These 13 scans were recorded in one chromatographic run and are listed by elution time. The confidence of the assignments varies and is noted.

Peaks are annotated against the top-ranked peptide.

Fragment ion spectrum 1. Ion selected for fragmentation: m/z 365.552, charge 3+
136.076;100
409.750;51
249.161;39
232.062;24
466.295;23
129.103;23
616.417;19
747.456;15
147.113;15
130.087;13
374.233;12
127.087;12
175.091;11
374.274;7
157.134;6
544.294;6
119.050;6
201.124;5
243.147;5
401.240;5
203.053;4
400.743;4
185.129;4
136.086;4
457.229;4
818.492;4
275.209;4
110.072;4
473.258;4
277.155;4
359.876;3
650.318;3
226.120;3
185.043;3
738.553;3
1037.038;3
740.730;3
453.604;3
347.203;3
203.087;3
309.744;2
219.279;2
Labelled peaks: [(147.113, "y1 +K"), (275.209, "y2 +K"), (374.274, "y3 +V"), (616.417, "y5 +NK"), (747.456, "y6 +M"), (374.233, "y6++"), (818.492, "y7 +A"), (409.750, "y7++"), (466.295, "y8++ +L"), (277.155, "b2 +YL"), (129.103, "y1-H2O"), (130.087, "y1-NH3"), (401.240, "y7-NH3++"), (249.161, "a2"), (359.876, "prec-NH3+++"), (157.134, "LA-CO internal"), (175.091, "AM-CO internal"), (185.129, "LA internal"), (203.087, "AM internal"), (243.147, "NK internal"), (473.258, "MNKV internal"), (136.076, "imm Y")]
Matches:
* YLAMNKVKK - very strong
PTMs: none
Calculated mass: 1093.6318 Da
Bond coverage: 7 of 8
From protein: Histidine--tRNA ligase, mitochondrial (HARS2, P49590)

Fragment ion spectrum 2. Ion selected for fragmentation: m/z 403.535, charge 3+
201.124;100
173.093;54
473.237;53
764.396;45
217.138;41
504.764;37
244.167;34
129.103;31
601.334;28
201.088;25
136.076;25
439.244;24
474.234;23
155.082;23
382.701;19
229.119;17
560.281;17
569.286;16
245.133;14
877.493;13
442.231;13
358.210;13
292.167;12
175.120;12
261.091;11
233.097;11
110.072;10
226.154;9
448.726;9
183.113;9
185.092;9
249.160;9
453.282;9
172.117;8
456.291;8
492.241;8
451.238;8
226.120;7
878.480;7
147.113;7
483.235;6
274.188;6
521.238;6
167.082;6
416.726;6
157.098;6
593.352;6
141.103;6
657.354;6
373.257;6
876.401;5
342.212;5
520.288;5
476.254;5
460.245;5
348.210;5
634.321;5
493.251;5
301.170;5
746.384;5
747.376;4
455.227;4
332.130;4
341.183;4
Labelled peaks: [(147.113, "y1 +K"), (244.167, "y2 +P"), (358.210, "y3 +N"), (473.237, "y4 +N(deam)"), (601.334, "y5 +K"), (301.170, "y5++"), (764.396, "y6 +Y"), (382.701, "y6++"), (439.244, "y7++ +L"), (504.764, "y8++ +M"), (569.286, "y9++ +E"), (201.088, "b2 +AE"), (332.130, "b3 +M"), (129.103, "y1-H2O"), (226.154, "y2-H2O"), (341.183, "y3-NH3"), (455.227, "y4-H2O"), (747.376, "y6-NH3"), (560.281, "y9-H2O++"), (173.093, "a2"), (217.138, "ML-CO internal"), (233.097, "EM-CO internal"), (245.133, "ML internal"), (261.091, "EM internal"), (292.167, "YK internal"), (521.238, "YKN(deam)N internal"), (136.076, "imm Y")]
Matches:
* AEMLYKN(deam)NPK - strong
PTMs: deamidation on N7
Calculated mass: 1207.5907 Da
Bond coverage: 9 of 9
From protein: Histidine--tRNA ligase, mitochondrial (HARS2, P49590)

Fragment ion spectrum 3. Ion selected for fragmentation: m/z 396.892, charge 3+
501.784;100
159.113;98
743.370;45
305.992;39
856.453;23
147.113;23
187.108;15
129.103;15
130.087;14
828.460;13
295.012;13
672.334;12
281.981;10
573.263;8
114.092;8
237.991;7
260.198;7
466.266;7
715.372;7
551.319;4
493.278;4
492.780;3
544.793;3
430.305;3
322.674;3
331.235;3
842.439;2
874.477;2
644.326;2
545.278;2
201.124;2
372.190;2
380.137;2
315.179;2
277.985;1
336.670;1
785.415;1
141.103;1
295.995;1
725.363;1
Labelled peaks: [(147.113, "y1 +K"), (260.198, "y2 +I"), (331.235, "y3 +A"), (430.305, "y4 +V"), (466.266, "y8++"), (501.784, "y9++ +A"), (551.319, "y10++ +V"), (187.108, "b2 +SV"), (129.103, "y1-H2O"), (130.087, "y1-NH3"), (492.780, "y9-H2O++"), (159.113, "a2"), (315.179, "ASR internal"), (493.278, "y9-H2O++ 13C")]
Matches:
* SVASREEVAIK - very strong
PTMs: none
Calculated mass: 1187.6510 Da
Bond coverage: 7 of 10
From protein: Histidine--tRNA ligase, mitochondrial (HARS2, P49590)

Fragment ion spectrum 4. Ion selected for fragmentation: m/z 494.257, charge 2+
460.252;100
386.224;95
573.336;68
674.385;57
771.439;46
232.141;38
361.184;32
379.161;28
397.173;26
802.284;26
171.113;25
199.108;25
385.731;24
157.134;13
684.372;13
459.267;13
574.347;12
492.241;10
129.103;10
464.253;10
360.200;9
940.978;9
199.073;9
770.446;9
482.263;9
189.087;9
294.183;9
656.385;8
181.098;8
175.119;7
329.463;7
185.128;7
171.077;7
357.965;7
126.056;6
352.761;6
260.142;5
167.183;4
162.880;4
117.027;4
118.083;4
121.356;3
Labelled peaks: [(175.119, "y1 +R"), (232.141, "y2 +G"), (361.184, "y3 +Q(deam)"), (460.252, "y4 +V"), (573.336, "y5 +I"), (674.385, "y6 +T"), (771.439, "y7 +P"), (386.224, "y7++"), (199.073, "b2-H2O"), (397.173, "b4-H2O"), (189.087, "a2"), (171.113, "PT-CO internal"), (181.098, "PT-H2O internal"), (199.108, "PT internal")]
Matches:
* ESPTIVQ(deam)GR - strong
PTMs: deamidation on Q7
Calculated mass: 986.5033 Da
Bond coverage: 7 of 8
From protein: Histidine--tRNA ligase, mitochondrial (HARS2, P49590)

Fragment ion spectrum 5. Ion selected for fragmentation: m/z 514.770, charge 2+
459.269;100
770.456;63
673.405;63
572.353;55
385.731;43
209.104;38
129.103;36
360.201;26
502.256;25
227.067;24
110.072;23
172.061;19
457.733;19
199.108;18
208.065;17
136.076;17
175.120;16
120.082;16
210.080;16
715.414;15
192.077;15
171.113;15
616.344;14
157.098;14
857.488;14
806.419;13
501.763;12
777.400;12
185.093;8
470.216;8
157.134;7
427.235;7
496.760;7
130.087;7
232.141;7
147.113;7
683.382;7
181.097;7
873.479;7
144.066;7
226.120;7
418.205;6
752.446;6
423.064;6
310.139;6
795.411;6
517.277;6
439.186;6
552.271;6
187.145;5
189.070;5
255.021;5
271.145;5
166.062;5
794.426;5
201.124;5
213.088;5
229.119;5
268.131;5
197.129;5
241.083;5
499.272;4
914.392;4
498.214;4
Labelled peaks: [(175.120, "y1 +R"), (232.141, "y2 +G"), (360.201, "y3 +Q"), (459.269, "y4 +V"), (572.353, "y5 +I"), (673.405, "y6 +T"), (770.456, "y7 +P"), (385.731, "y7++"), (857.488, "y8 +S"), (172.061, "b1 +(ac)-E"), (752.446, "y7-H2O"), (241.083, "b2-H2O"), (439.186, "b4-H2O"), (552.271, "b5-H2O"), (144.066, "a1"), (157.098, "SP-CO internal"), (171.113, "PT-CO internal"), (181.097, "PT-H2O internal"), (185.093, "SP internal"), (199.108, "PT internal")]
Matches:
* (ac)-ESPTIVQGR - strong
PTMs: acetylation on the N-terminus
Calculated mass: 1027.5298 Da
Bond coverage: 8 of 8
From protein: Histidine--tRNA ligase, mitochondrial (HARS2, P49590)

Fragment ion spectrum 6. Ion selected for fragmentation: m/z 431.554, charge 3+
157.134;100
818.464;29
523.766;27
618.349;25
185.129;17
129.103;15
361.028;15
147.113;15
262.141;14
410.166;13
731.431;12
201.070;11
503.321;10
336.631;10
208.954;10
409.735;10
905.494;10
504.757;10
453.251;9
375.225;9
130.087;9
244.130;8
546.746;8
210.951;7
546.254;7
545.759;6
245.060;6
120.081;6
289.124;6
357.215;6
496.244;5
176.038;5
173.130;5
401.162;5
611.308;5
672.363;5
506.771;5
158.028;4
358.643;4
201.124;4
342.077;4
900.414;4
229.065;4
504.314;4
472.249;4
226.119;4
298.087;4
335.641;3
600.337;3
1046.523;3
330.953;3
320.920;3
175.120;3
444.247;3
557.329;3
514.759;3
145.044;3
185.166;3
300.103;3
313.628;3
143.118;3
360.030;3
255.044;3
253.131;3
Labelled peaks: [(147.113, "y1 +K"), (262.141, "y2 +D"), (375.225, "y3 +L"), (503.321, "y4 +K"), (618.349, "y5 +D"), (731.431, "y6 +I"), (818.464, "y7 +S"), (409.735, "y7++"), (905.494, "y8 +S"), (453.251, "y8++"), (129.103, "y1-H2O"), (130.087, "y1-NH3"), (244.130, "y2-H2O"), (357.215, "y3-H2O"), (600.337, "y5-H2O"), (444.247, "y8-H2O++")]
Matches:
* (carb)-AIC(cam)SSIDKLDK - strong
PTMs: carbamylation on the N-terminus and carbamidomethylation on C3
Calculated mass: 1291.6442 Da
Bond coverage: 8 of 10
From protein: Histidine--tRNA ligase, mitochondrial (HARS2, P49590)

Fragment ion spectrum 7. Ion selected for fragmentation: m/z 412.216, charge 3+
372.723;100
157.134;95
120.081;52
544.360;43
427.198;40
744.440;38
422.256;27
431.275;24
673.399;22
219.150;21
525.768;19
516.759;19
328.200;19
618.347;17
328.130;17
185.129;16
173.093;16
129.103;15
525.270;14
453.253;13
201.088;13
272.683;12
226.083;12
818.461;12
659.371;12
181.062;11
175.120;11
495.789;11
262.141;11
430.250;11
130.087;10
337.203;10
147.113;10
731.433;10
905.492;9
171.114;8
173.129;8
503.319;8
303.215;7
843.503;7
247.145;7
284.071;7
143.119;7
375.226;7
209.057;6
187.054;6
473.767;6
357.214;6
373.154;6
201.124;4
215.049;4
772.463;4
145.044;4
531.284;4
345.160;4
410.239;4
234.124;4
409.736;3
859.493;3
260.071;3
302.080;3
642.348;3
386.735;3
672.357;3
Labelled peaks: [(175.120, "y1 +R"), (303.215, "y2 +K"), (431.275, "y3 +Q"), (544.360, "y4 +I"), (272.683, "y4++"), (673.399, "y5 +E"), (337.203, "y5++"), (744.440, "y6 +A"), (372.723, "y6++"), (843.503, "y7 +V"), (422.256, "y7++"), (495.789, "y8++ +F"), (328.200, "y5-H2O++"), (226.083, "b2-H2O"), (373.154, "b3-H2O"), (143.119, "VA-CO internal"), (171.114, "VA internal"), (173.093, "AE-CO internal"), (201.088, "AE internal"), (219.150, "FV-CO internal"), (247.145, "FV internal"), (120.081, "imm F")]
Matches:
* ENFVAEIQKR as its M+1 isotope - moderate
* EN(deam)FVAEIQKR - very weak
From protein: Histidine--tRNA ligase, mitochondrial (HARS2, P49590)

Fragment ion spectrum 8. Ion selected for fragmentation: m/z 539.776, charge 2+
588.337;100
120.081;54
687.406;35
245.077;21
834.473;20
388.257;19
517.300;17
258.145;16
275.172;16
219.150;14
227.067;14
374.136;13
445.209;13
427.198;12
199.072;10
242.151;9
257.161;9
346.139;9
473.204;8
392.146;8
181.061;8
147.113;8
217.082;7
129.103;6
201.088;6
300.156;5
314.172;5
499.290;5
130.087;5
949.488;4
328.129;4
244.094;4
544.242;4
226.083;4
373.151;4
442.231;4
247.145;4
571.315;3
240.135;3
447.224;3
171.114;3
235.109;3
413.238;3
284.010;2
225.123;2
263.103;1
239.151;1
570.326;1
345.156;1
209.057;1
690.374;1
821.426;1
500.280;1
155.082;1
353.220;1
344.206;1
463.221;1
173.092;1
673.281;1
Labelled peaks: [(147.113, "y1 +K"), (275.172, "y2 +Q"), (388.257, "y3 +I"), (517.300, "y4 +E"), (588.337, "y5 +A"), (687.406, "y6 +V"), (344.206, "y6++"), (834.473, "y7 +F"), (245.077, "b2 +EN(deam)"), (392.146, "b3 +F"), (129.103, "y1-H2O"), (130.087, "y1-NH3"), (257.161, "y2-H2O"), (258.145, "y2-NH3"), (499.290, "y4-H2O"), (570.326, "y5-H2O"), (571.315, "y5-NH3"), (227.067, "b2-H2O"), (374.136, "b3-H2O"), (473.204, "b4-H2O"), (544.242, "b5-H2O"), (673.281, "b6-H2O"), (217.082, "a2"), (171.114, "VA internal"), (173.092, "AE-CO internal"), (201.088, "AE internal"), (219.150, "FV-CO internal"), (235.109, "N(deam)F-CO internal"), (242.151, "IQ internal"), (247.145, "FV internal"), (263.103, "N(deam)F internal"), (300.156, "VAE internal"), (314.172, "AEI internal"), (413.238, "VAEI internal"), (442.231, "AEIQ internal"), (447.224, "FVAE internal"), (120.081, "imm F")]
Matches:
* EN(deam)FVAEIQK - very strong
PTMs: deamidation on N2
Calculated mass: 1077.5342 Da
Bond coverage: 7 of 8
From protein: Histidine--tRNA ligase, mitochondrial (HARS2, P49590)

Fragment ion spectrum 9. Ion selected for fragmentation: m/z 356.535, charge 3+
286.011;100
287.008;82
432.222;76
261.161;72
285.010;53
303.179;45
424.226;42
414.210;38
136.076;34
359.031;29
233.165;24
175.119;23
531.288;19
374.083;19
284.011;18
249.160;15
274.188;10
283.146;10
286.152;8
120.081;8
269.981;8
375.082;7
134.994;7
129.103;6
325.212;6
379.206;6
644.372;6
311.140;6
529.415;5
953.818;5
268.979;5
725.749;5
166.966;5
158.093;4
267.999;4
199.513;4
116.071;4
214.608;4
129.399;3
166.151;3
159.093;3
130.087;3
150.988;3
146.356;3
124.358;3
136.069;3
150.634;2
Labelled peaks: [(175.119, "y1 +R"), (303.179, "y2 +Q"), (432.222, "y3 +E"), (531.288, "y4 +V"), (644.372, "y5 +I"), (261.161, "b2 +IF"), (424.226, "b3 +Y"), (158.093, "y1-NH3"), (286.152, "y2-NH3"), (414.210, "y3-H2O"), (233.165, "a2"), (283.146, "FY-CO internal"), (311.140, "FY internal"), (120.081, "imm F"), (136.076, "imm Y")]
Matches:
* IFYIVEQR - very strong
PTMs: none
Calculated mass: 1066.5811 Da
Bond coverage: 6 of 7
From protein: Histidine--tRNA ligase, mitochondrial (HARS2, P49590)

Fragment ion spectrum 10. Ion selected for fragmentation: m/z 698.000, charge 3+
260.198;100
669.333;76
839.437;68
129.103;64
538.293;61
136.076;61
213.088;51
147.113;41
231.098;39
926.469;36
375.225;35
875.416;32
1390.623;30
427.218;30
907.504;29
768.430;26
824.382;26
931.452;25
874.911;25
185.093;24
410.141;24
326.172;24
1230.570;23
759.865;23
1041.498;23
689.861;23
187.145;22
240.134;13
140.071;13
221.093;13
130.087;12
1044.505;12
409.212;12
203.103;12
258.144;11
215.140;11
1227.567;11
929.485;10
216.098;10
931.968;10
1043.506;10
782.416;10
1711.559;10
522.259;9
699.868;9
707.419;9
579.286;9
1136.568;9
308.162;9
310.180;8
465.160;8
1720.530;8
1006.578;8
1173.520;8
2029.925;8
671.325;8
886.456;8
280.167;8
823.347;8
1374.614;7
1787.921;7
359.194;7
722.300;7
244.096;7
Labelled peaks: [(147.113, "y1 +K"), (260.198, "y2 +L"), (375.225, "y3 +D"), (538.293, "y4 +Y"), (669.333, "y5 +M"), (782.416, "y6 +L"), (839.437, "y7 +G"), (926.469, "y8 +S"), (1041.498, "y9 +D"), (1227.567, "y11 +GE"), (1390.623, "y12 +Y"), (759.865, "y13++ +K"), (824.382, "y14++ +E"), (874.911, "y15++ +T"), (931.452, "y16++ +L"), (231.098, "b2 +ET"), (129.103, "y1-H2O"), (130.087, "y1-NH3"), (213.088, "b2-H2O"), (326.172, "b3-H2O"), (427.218, "b4-H2O"), (203.103, "a2"), (187.145, "TL-CO internal"), (215.140, "TL internal"), (221.093, "YG internal"), (240.134, "EK-H2O internal"), (258.144, "EK internal"), (359.194, "TEK internal"), (410.141, "MYD internal"), (465.160, "YGED internal"), (522.259, "TEKY internal"), (136.076, "imm Y"), (875.416, "y15++ 13C")]
Matches:
* ETLTEKYGEDSGLMYDLK - very strong
PTMs: none
Calculated mass: 2090.9718 Da
Bond coverage: 15 of 17
From protein: Histidine--tRNA ligase, mitochondrial (HARS2, P49590)

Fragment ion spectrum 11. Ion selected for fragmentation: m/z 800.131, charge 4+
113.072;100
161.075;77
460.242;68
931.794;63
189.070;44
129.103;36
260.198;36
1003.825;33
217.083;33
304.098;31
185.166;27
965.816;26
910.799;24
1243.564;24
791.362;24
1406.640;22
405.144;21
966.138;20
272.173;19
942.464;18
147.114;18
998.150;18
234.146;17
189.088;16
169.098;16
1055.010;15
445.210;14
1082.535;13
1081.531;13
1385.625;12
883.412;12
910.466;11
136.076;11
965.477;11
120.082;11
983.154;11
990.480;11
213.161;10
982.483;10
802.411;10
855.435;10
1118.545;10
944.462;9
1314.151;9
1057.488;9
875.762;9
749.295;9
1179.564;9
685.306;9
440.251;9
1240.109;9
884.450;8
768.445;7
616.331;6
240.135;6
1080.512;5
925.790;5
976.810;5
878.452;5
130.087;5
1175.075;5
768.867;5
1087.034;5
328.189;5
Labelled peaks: [(147.114, "y1 +K"), (260.198, "y2 +L"), (855.435, "y7"), (942.464, "y8 +S"), (1057.488, "y9 +D"), (1243.564, "y11 +GE"), (1406.640, "y12 +Y"), (1118.545, "y19++"), (1175.075, "y20++ +L"), (875.762, "y22+++ +FE"), (931.794, "y24+++ +PA"), (965.477, "y25+++ +T"), (1003.825, "y26+++ +D"), (189.070, "b2 +GM"), (304.098, "b3 +D"), (405.144, "b4 +T"), (129.103, "y1-H2O"), (130.087, "y1-NH3"), (1179.564, "y11-CH4SO"), (161.075, "a2"), (445.210, "PAFE internal"), (120.082, "imm F"), (136.076, "imm Y"), (965.816, "y25+++ 13C")]
Matches:
* GMDTPAFELKETLTEKYGEDSGLM(ox)YDLK - strong
PTMs: oxidation on M24
Calculated mass: 3196.4832 Da
Bond coverage: 13 of 27
From protein: Histidine--tRNA ligase, mitochondrial (HARS2, P49590)

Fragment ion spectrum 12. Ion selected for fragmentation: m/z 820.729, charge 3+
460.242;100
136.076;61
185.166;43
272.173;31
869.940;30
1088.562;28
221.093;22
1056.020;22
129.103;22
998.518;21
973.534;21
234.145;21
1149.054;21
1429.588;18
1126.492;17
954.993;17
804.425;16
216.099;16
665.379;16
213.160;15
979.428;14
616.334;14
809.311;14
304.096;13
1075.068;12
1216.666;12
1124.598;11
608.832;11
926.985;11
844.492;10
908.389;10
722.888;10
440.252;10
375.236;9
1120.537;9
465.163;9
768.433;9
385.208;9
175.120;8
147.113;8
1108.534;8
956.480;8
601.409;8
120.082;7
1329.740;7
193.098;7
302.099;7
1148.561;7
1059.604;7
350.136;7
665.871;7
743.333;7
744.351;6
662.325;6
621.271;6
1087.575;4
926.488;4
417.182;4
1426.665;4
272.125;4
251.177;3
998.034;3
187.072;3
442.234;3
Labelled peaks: [(175.120, "y1 +R"), (375.236, "y3 +SL"), (601.409, "y5 +LL"), (844.492, "y8 +GGE"), (973.534, "y9 +Q(deam)"), (1088.562, "y10 +D"), (1216.666, "y11 +K"), (608.832, "y11++"), (1329.740, "y12 +L"), (665.379, "y12++"), (722.888, "y13++ +D"), (804.425, "y14++ +Y"), (869.940, "y15++ +M"), (926.488, "y16++ +L"), (954.993, "y17++ +G"), (998.518, "y18++ +S"), (1056.020, "y19++ +D"), (1120.537, "y20++ +E"), (1149.054, "y21++ +G"), (221.093, "b2 +YG"), (350.136, "b3 +E"), (465.163, "b4 +D"), (193.098, "a2"), (187.072, "GE internal"), (302.099, "GED internal"), (136.076, "imm Y")]
Matches:
* YGEDSGLMYDLKDQ(deam)GGELLSLR - very strong
PTMs: deamidation on Q14
Calculated mass: 2459.1526 Da
Bond coverage: 17 of 21
From protein: Histidine--tRNA ligase, mitochondrial (HARS2, P49590)

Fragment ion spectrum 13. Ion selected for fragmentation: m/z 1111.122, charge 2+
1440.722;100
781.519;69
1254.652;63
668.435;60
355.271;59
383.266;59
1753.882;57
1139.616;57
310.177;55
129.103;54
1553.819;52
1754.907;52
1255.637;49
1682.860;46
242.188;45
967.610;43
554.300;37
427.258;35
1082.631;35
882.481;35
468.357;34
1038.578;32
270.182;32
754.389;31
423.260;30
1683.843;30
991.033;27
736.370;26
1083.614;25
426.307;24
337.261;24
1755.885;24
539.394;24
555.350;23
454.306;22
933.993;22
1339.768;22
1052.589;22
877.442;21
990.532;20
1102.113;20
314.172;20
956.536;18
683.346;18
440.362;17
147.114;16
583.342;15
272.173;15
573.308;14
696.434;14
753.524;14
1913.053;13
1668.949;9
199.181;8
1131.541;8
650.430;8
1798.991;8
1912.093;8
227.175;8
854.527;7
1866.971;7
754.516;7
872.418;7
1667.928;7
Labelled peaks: [(147.114, "y1 +K"), (310.177, "y2 +Y"), (423.260, "y3 +L"), (554.300, "y4 +M"), (683.346, "y5 +E"), (754.389, "y6 +A"), (882.481, "y7 +K"), (1052.589, "y9 +GI"), (1139.616, "y10 +S"), (1254.652, "y11 +D"), (1440.722, "y12 +W"), (1553.819, "y13 +L"), (1682.860, "y14 +E"), (1753.882, "y15 +A"), (877.442, "y15++"), (1866.971, "y16 +I"), (933.993, "y16++"), (990.532, "y17++ +L"), (242.188, "b2 +LK"), (355.271, "b3 +L"), (468.357, "b4 +I"), (539.394, "b5 +A"), (668.435, "b6 +E"), (781.519, "b7 +L"), (967.610, "b8 +W"), (1082.631, "b9 +D"), (1339.768, "b12 +SGI"), (1667.928, "b15 +KAE"), (1798.991, "b16 +M"), (1912.093, "b17 +L"), (956.536, "b17++"), (129.103, "y1-H2O"), (736.370, "y6-H2O"), (337.261, "b3-H2O"), (650.430, "b6-H2O"), (440.362, "a4"), (753.524, "a7"), (1102.113, "prec-H2O++"), (199.181, "LI-CO internal"), (227.175, "LI internal"), (314.172, "IAE internal"), (426.307, "KLIA internal"), (427.258, "LIAE internal"), (991.033, "y17++ 13C")]
Matches:
* LKLIAELWDSGIKAEMLYK - very strong
PTMs: none
Calculated mass: 2220.2228 Da
Bond coverage: 16 of 18
From protein: Histidine--tRNA ligase, mitochondrial (HARS2, P49590)

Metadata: Organism(s): Homo sapiens. Peptides were generated by digestion with trypsin. How were the ions fragmented? By HCD.